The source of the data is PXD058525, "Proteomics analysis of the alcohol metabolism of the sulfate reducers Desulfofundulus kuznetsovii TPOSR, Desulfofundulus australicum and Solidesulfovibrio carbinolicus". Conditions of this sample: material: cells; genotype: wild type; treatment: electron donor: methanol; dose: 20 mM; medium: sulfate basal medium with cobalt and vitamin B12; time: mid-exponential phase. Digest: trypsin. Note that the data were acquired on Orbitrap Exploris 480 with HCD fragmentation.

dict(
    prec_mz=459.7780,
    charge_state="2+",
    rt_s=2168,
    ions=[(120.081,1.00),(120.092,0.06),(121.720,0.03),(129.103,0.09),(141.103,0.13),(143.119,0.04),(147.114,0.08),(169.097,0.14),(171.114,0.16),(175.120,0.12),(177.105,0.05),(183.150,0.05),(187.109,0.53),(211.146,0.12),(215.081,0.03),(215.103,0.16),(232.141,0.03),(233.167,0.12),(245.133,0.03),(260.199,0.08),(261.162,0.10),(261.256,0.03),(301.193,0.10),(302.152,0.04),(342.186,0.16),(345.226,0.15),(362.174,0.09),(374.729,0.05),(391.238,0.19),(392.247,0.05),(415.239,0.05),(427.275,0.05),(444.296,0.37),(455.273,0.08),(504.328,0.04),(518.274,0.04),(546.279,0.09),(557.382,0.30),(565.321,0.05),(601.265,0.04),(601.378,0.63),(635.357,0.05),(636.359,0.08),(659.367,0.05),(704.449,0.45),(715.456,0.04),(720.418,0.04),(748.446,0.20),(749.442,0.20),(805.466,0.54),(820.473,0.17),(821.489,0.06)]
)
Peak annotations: [(147.11, "y1"), (260.20, "y2"), (391.24, "y3"), (504.33, "y4"), (601.38, "y5"), (301.19, "y5++"), (748.45, "y6"), (374.73, "y6++"), (805.47, "y7"), (171.11, "b2"), (415.24, "b4"), (659.37, "b6"), (129.10, "y1-H2O"), (143.12, "a2"), (183.15, "internal PI-CO"), (211.15, "internal PI"), (245.13, "internal IM"), (302.15, "internal GFP"), (342.19, "internal PIM"), (455.27, "internal PIML"), (120.08, "immonium F")]
Best match: IGFPIMLK
ID confidence: very high, 99%
Other possibilities: none
Monoisotopic mass: 917.5408 Da | Error: +0.7 ppm | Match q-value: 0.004 | From protein: Pyruvate carboxylase (C3Y92_12890, A0A4P6HN69) | Neutral mass: 917.541 Da